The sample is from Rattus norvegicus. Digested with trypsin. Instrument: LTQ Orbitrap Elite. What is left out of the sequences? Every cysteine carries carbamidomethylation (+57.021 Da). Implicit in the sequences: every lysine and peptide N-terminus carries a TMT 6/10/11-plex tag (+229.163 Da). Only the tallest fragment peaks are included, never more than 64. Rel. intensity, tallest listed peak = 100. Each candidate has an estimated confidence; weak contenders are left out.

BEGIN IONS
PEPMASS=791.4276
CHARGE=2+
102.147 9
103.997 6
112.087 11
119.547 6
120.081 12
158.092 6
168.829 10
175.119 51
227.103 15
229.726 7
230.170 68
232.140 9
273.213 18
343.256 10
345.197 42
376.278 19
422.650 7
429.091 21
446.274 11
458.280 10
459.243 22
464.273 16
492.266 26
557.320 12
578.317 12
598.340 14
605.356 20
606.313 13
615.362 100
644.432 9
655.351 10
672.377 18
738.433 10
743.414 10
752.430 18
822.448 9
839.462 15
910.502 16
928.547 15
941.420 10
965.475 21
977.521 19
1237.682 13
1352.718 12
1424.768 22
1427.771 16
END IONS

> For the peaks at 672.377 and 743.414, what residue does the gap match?
A difference of 71.037 is observed; it matches alanine (A), residue mass 71.037.

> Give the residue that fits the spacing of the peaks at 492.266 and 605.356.
The observed gap, 113.090, agrees with the residue mass of leucine or isoleucine (L/I), 113.084.

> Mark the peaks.
- 112.09: immonium R-NH3
- 120.08: immonium F
- 158.09: y(1)-NH3
- 175.12: y(1)
- 232.14: y(2)
- 345.20: b(1)
- 446.27: y(4)
- 464.27: a(2)
- 492.27: b(2)
- 557.32: y(5)-H2O
- 605.36: b(3)
- 655.35: y(6)-NH3
- 672.38: y(6)
- 743.41: y(7)
- 752.43: b(4)
- 839.46: b(5)
- 910.50: b(6)
- 977.52: y(9)
- 1237.68: y(11)

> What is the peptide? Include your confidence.
DFLFSAPELTGR
Certainty: 99%

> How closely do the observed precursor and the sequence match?
Calculated m/z: 791.4274; error: +0.3 ppm.